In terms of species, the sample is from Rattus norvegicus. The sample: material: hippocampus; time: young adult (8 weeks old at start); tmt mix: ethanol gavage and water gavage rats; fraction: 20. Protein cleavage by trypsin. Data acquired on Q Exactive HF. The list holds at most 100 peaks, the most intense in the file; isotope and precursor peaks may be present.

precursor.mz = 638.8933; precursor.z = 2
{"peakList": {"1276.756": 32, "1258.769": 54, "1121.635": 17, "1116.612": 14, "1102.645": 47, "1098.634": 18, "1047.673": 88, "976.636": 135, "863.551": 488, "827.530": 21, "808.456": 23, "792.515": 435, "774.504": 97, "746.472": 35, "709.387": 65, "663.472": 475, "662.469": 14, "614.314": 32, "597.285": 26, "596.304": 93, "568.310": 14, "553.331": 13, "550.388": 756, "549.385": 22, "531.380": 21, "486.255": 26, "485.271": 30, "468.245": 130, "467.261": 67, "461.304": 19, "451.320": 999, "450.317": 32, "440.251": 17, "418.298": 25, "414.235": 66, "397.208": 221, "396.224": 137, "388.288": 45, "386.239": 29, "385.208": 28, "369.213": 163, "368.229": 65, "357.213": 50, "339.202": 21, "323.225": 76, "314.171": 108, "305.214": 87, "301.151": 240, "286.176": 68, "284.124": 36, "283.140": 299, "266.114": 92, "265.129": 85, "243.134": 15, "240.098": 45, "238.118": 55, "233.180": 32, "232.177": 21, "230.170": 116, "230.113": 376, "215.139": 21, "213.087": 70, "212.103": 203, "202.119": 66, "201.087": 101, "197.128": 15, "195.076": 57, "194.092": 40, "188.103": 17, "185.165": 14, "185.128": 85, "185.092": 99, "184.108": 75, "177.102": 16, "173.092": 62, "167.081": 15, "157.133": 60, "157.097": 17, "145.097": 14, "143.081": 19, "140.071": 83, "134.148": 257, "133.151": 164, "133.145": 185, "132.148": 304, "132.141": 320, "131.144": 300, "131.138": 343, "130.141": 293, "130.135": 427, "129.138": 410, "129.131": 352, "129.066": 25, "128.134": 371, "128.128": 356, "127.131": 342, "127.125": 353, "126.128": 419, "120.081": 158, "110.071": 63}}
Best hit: QTALAELVK(+304.21)
Posterior probability: 0.99
Modifications: a TMTpro tag on K9
Molecular formula: C51[13C]7H102N12[15N]2O17
Calculated mass: 1275.7723 Da
Precursor error: -0.2 ppm
Explained intensity: 85%
Taxon: Rattus norvegicus
Neutral mass: 1275.772 Da
Stretches of unproven order: Q1-T2
Peaks accounted for: [(126.128, "tag reporter"), (127.125, "tag reporter"), (127.131, "tag reporter"), (128.128, "tag reporter"), (128.134, "tag reporter"), (129.131, "tag reporter"), (129.138, "tag reporter"), (130.135, "tag reporter"), (130.141, "tag reporter"), (131.138, "tag reporter"), (131.144, "tag reporter"), (132.141, "tag reporter"), (132.148, "tag reporter"), (133.145, "tag reporter"), (133.151, "tag reporter"), (134.148, "tag reporter"), (145.097, "TA-CO internal"), (157.133, "AL-CO internal"), (173.092, "TA internal"), (185.128, "AL internal"), (201.087, "AE internal"), (202.119, "a2"), (212.103, "b2-H2O"), (213.087, "b2-NH3"), (215.139, "EL-CO internal"), (230.113, "b2"), (243.134, "EL internal"), (283.140, "b3-H2O"), (284.124, "b3-NH3"), (286.176, "TAL internal"), (301.151, "b3"), (305.214, "whole tag"), (314.171, "LAE internal"), (357.213, "TALA internal"), (385.208, "ALAE internal"), (386.239, "a4"), (396.224, "b4-H2O"), (397.208, "b4-NH3"), (414.235, "b4"), (451.320, "y1"), (467.261, "b5-H2O"), (468.245, "b5-NH3"), (485.271, "b5"), (550.388, "y2"), (596.304, "b6-H2O"), (597.285, "b6-NH3"), (614.314, "b6"), (663.472, "y3"), (709.387, "b7-H2O"), (774.504, "y4-H2O"), (792.515, "y4"), (808.456, "b8-H2O"), (863.551, "y5"), (976.636, "y6"), (1047.673, "y7")]